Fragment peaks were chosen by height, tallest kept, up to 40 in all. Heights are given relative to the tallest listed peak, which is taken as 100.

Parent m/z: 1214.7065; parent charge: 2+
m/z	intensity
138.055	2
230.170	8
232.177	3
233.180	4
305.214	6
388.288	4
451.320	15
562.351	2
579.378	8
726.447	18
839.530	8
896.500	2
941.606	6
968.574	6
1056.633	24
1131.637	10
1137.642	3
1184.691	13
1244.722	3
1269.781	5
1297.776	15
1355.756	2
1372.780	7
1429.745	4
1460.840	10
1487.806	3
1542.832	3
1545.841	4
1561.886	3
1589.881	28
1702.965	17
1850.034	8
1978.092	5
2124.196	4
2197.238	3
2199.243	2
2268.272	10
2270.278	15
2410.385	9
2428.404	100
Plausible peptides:
* [TMTpro]-GFK[TMTpro]DQIYEIFQK[TMTpro]: 99%
Mods: a TMTpro tag on the N-terminus, a TMTpro tag on K3 and a TMTpro tag on K12
Molecular formula: C96[13C]21H181N19[15N]6O29
Calculated mass: 2427.3984 Da
Precursor mass error: +0.0 ppm
Matched intensity: 80%
Cleavages seen: 9 of 11
Protein match: Eukaryotic initiation factor 4A-II (Eif4a2, Q5RKI1)
Location: 192-203
Measured neutral mass: 2427.398 Da
Order not fixed by the main ion series: G1-K3
Ions assigned: cleaved tag = 305.214 | y1+ = 451.320 | y2-NH3+ = 562.351 | y2+ = 579.378 | y3+ = 726.447 | y4+ = 839.530 | b3+ = 941.606 | y5+ = 968.574 | b4+ = 1056.633 | y6+ = 1131.637 | b5+ = 1184.691 | y7+ = 1244.722 | a6+ = 1269.781 | b6+ = 1297.776 | y8-NH3+ = 1355.756 | y8+ = 1372.780 | b7+ = 1460.840 | y9+ = 1487.806 | a8+ = 1561.886 | b8+ = 1589.881 | b9+ = 1702.965 | b10+ = 1850.034 | b11+ = 1978.092 | p+ = 2428.404

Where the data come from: Source organism: Rattus norvegicus. Recorded for this sample: material: hippocampus; time: aged (70 weeks old at start); tmt mix: ethanol gavage and water gavage rats; fraction: 18. The sample was digested using trypsin. For these measurements the instrument was Q Exactive HF.